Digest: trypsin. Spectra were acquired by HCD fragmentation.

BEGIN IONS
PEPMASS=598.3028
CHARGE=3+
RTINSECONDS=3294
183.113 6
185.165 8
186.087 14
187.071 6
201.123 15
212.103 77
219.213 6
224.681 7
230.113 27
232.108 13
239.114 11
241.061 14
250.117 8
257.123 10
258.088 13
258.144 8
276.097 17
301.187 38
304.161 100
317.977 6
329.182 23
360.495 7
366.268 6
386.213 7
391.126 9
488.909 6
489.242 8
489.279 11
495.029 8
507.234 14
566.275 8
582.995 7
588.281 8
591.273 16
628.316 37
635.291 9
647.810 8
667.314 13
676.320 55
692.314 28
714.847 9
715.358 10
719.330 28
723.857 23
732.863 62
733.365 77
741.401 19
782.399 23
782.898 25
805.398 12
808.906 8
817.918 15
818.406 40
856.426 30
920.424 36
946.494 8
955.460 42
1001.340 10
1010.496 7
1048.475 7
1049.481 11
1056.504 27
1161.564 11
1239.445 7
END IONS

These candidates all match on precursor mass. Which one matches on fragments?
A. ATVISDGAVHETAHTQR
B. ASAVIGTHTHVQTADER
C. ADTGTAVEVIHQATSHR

B.

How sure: 99%
Peak identities: 187.071 (internal AD) | 212.103 (b3-H2O) | 230.113 (b3) | 239.114 (internal TH) | 258.144 (internal SAV) | 301.187 (a4) | 304.161 (y2) | 329.182 (b4) | 588.281 (y10-H2O++) | 591.273 (y5) | 647.810 (y11++) | 667.314 (y12-H2O++) | 676.320 (y12++) | 719.330 (y6) | 723.857 (y13-H2O++) | 732.863 (y13++) | 733.365 (y13++ isotope) | 782.399 (y14++) | 782.898 (y14++ isotope) | 808.906 (y15-H2O++) | 817.918 (y15++) | 818.406 (y7) | 955.460 (y8) | 1056.504 (y9)